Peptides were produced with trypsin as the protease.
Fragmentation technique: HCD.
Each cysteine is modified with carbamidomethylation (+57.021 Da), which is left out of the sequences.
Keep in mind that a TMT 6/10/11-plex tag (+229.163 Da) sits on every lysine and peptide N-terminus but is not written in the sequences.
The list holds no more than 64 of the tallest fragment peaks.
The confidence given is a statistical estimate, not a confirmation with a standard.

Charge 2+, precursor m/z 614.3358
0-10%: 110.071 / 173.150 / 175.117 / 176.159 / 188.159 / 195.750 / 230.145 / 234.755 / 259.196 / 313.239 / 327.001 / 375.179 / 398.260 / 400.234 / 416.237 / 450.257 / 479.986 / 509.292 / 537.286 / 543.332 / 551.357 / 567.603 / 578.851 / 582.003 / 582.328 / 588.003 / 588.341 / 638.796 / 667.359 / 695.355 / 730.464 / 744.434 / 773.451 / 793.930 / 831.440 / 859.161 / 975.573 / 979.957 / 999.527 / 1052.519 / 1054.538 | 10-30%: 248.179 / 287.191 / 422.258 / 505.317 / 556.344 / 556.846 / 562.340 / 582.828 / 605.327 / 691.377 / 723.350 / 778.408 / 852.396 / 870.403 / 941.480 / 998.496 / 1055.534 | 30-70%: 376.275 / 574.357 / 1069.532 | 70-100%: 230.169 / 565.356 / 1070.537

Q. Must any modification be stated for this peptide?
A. Modifications to report: none.

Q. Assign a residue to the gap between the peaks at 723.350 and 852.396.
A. The match is glutamate (E): gap 129.046, residue mass 129.043.

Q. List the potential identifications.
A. GYSGEEK - secure, 98%

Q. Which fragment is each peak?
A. 376.275 y1 +K; 505.317 y2 +E; 691.377 y4 +GE; 778.408 y5 +S; 941.480 y6 +Y; 287.191 b1 +G; 450.257 b2 +Y; 537.286 b3 +S; 723.350 b5 +GE; 852.396 b6 +E; 259.196 a1; 422.258 a2; 509.292 a3; 695.355 a5; 605.327 precursor-H2O++; 230.169 cleaved tag

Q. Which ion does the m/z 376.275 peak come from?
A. Ion: y1. m/z: 376.275. Corresponds to the last residue (K), charge 1+.